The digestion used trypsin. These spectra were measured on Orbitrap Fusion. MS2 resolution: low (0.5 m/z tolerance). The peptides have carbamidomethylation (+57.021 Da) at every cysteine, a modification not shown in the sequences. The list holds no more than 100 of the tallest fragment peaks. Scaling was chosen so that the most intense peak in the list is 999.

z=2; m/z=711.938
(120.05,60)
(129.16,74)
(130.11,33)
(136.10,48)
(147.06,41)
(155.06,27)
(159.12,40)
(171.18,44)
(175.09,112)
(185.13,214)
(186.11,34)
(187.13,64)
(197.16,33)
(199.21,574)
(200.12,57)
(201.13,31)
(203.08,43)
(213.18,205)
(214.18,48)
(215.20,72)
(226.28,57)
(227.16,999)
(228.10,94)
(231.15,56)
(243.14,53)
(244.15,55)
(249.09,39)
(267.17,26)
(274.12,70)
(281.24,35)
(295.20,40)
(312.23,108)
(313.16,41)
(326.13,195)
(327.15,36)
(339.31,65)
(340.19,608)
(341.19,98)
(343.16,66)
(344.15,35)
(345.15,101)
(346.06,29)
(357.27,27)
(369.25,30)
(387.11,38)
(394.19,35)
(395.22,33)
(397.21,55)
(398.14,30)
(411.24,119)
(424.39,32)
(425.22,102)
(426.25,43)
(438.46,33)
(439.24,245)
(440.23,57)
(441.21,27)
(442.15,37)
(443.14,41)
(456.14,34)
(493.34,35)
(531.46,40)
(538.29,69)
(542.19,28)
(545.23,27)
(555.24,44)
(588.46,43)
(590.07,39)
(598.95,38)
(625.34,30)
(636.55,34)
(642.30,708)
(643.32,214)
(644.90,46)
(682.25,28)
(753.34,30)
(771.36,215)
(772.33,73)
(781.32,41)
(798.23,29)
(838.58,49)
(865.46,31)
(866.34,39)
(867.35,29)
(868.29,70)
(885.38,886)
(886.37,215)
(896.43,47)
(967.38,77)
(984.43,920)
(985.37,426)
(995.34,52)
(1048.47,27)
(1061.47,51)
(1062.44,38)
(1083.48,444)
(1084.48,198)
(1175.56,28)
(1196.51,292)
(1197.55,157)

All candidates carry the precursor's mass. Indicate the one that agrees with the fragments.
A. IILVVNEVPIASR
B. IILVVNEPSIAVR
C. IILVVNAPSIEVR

Answer: B

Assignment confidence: 99%
Fragment matches:
175.09	y(1)
274.12	y(2)
345.15	y(3)
545.23	y(5)
642.30	y(6)
771.36	y(7)
885.38	y(8)
984.43	y(9)
1083.48	y(10)
1196.51	y(11)
227.16	b(2)
340.19	b(3)
439.24	b(4)
538.29	b(5)
781.32	b(7)
625.34	y(6)-NH3
1061.47	b(10)-NH3
199.21	a(2)
312.23	a(3)
411.24	a(4)
643.32	y(6) isotope
772.33	y(7) isotope
886.37	y(8) isotope
985.37	y(9) isotope
1062.44	b(10)-NH3 isotope
1084.48	y(10) isotope
1197.55	y(11) isotope